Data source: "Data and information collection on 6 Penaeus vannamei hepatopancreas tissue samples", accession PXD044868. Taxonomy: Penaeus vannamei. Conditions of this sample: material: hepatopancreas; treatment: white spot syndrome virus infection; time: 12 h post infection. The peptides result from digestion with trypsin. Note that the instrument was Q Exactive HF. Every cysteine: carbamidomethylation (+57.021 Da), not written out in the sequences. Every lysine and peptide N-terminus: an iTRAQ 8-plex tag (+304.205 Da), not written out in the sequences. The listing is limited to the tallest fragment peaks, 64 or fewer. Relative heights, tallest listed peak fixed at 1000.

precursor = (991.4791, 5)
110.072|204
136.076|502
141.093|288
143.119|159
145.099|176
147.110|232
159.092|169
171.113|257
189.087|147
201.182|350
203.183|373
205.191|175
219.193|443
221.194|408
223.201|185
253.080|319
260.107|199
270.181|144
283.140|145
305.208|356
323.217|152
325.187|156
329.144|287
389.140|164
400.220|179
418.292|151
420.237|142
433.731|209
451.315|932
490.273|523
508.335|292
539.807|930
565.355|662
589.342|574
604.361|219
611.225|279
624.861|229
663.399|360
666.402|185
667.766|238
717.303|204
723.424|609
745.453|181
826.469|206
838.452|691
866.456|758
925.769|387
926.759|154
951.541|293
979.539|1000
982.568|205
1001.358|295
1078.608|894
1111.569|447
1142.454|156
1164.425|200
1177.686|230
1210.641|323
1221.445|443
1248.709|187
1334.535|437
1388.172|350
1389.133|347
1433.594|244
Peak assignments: y1 at 451.315, y3 at 663.399, y4 at 826.469, y6 at 982.568, y21(2+) at 1388.172, y21(3+) at 925.769, b3 at 604.361, b5 at 866.456, b6 at 979.539, b7 at 1078.608, b8 at 1177.686, b9 at 1248.709, a6 at 951.541, internal-VVA at 270.181, internal-PNL at 325.187, imm. H at 110.072, imm. Y at 136.076
Best match: GLEFDLVVAVTDGDADSAVPNLHENTEYNHYGSHGVYPDK
Probability correct: 90%
Chemical formula: C205[13C]14H326N56[15N]2O73
Matched intensity: 33%
Bonds covered: 11 of 39
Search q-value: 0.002
Neutral mass: 4952.359 Da
Order not fixed by the main ion series: G1-E3, F4-D5, V10-V19, P20-H34, G35-V36, P38-D39